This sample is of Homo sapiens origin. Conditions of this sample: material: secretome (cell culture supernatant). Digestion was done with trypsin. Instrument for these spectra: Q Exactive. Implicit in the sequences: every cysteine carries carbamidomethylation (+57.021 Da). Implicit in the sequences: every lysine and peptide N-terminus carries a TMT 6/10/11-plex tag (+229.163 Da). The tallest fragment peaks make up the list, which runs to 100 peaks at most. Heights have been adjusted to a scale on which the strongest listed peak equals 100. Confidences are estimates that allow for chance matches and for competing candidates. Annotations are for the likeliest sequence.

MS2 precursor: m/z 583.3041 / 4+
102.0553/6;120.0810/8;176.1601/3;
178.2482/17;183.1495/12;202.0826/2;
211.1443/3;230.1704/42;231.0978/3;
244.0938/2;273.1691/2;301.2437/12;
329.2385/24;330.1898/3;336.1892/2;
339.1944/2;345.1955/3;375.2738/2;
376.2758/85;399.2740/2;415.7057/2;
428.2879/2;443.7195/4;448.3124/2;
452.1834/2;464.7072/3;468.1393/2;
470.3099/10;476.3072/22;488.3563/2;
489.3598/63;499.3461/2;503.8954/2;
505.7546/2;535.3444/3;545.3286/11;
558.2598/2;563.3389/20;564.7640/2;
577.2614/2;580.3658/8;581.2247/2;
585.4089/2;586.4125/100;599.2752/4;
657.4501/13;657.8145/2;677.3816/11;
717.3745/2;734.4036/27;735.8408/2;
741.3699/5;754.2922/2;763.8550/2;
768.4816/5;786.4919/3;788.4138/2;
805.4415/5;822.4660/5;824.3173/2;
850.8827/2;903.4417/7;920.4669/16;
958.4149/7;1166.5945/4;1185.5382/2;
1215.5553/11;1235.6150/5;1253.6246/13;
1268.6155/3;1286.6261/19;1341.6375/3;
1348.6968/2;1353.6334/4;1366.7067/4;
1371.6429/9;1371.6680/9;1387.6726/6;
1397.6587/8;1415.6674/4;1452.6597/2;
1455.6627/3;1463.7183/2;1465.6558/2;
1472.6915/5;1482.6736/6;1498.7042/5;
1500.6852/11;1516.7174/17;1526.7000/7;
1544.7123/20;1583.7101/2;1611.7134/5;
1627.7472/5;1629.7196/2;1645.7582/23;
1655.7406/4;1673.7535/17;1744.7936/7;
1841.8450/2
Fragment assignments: 376.2758 -> y1, 489.3598 -> y2, 586.4125 -> y3, 657.4501 -> y4, 786.4919 -> y5, 329.2385 -> b1, 476.3072 -> b2, 563.3389 -> b3, 677.3816 -> b4, 734.4036 -> b5, 805.4415 -> b6, 958.4149 -> b7, 1215.5553 -> b10, 1415.6674 -> b12, 1544.7123 -> b13, 1673.7535 -> b14, 1744.7936 -> b15, 1841.8450 -> b16, 768.4816 -> y5-H2O, 545.3286 -> b3-H2O, 717.3745 -> b5-NH3, 788.4138 -> b6-NH3, 1397.6587 -> b12-H2O, 1526.7000 -> b13-H2O, 1655.7406 -> b14-H2O, 301.2437 -> a1, 448.3124 -> a2, 535.3444 -> a3, 1387.6726 -> a12, 1516.7174 -> a13, 1645.7582 -> a14, 183.1495 -> internal PL-CO, 202.0826 -> internal SN, 211.1443 -> internal PL, 231.0978 -> internal TE, 102.0553 -> imm. E, 120.0810 -> imm. F, 230.1704 -> whole tag
Candidate: VFSNGADLSGVTEEAPLK + a calcium ion in place of two protons (+37.947 Da) (site open)
Est. probability: 0.90
Protein: Alpha-1-antitrypsin (SERPINA1, P01009)
Position in protein: 335-352
Taxon: Homo sapiens
Precursor neutral mass: 2329.187 Da